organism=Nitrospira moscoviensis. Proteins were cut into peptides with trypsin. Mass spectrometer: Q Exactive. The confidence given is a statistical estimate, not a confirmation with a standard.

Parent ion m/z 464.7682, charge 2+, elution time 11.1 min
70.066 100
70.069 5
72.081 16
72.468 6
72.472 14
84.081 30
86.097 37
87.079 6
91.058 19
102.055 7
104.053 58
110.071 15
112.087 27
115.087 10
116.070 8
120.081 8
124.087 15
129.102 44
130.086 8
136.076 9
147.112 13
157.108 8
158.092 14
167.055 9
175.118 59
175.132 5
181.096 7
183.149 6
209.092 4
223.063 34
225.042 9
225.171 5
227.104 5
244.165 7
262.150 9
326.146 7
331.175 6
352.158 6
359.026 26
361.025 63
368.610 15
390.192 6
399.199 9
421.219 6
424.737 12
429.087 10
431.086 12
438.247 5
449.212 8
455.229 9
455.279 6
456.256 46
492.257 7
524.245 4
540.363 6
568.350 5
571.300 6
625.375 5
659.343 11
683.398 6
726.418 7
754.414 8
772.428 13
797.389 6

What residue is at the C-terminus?
Residue: arginine (R).

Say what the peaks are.
175.118,y1
456.256,precursor-17(2+)
86.097,L/I immonium
112.087,R-17 immonium
158.092,y1-17
772.428,y7
659.343,y6
157.108,y1-18
754.414,b7
726.418,a7
102.055,E immonium
438.247,b4-17
625.375,b6
568.350,b5

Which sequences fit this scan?
RLGQLGER (secure)